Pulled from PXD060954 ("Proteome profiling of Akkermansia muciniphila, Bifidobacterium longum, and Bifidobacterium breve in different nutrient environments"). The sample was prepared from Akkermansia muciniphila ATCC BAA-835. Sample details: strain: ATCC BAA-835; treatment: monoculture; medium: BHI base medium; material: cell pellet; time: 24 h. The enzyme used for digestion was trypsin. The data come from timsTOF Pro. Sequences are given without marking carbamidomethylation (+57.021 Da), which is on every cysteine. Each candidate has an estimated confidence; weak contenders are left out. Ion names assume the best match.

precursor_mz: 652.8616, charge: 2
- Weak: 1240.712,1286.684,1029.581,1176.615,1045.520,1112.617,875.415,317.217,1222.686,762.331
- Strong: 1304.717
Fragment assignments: 317.217: y3; 1029.581: y9; 1176.615: y10; 762.331: b6; 875.415: b7; 1045.520: b9; 1112.617: y10-CH4SO; 1304.717: p
Assignment: KM(+15.99)EEVEIIGIK
How sure: strong
Competing matches: none found
Modifications: oxidation on M2
Theoretical neutral mass: 1303.7057 Da
Bond coverage: 6 of 10
From protein: Elongation factor Tu (tuf, B2UQY9)
Protein positions: 239-249
Residues whose order the peaks leave open: E3-E6, I10-K11